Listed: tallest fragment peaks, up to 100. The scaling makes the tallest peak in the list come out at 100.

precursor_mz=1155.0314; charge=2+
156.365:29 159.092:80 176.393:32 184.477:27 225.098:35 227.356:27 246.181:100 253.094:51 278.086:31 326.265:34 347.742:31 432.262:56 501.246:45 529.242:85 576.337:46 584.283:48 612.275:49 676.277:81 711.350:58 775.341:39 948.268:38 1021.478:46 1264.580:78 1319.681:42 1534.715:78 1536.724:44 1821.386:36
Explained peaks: 246.181 = y2 +VK, 432.262 = y3 +W, 1021.478 = y8, 1264.580 = y10 +GW, 1534.715 = y13 +GNV, 529.242 = b4, 676.277 = b5 +M[Oxidation], 775.341 = b6 +V, 612.275 = b5-CH4SO, 711.350 = b6-CH4SO, 501.246 = a4, 225.098 = int(DH-CO), 253.094 = int(DH), 159.092 = immonium W
Best candidate: YIDHM[Oxidation]VGNVGWNEMNTWVK [0.90]
Mods: oxidation on M5
Chemical formula: C103H149N27O30S2
Matched intensity: 65%
Cleavages seen: 7 of 18
From protein: 4-hydroxyphenylpyruvate dioxygenase (Fjoh_0729, A5FM06)
Organism: Flavobacterium johnsoniae
Neutral mass: 2308.048 Da
Order not fixed by the main ion series: Y1-H4, G7-V9, G10-W11, N12-T16, V18-K19

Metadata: The sample analysed here came from Flavobacterium johnsoniae UW101. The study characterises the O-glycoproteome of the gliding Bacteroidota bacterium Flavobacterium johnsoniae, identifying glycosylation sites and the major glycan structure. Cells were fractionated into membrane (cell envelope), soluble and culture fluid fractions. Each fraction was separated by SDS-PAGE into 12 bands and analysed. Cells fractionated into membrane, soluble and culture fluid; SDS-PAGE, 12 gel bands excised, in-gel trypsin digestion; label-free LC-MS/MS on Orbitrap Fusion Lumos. Sample details: strain: UW101; extract: SDS-PAGE gel bands, trypsin digest. Protease for the digest: trypsin. Acquisition was done on Orbitrap Fusion Lumos.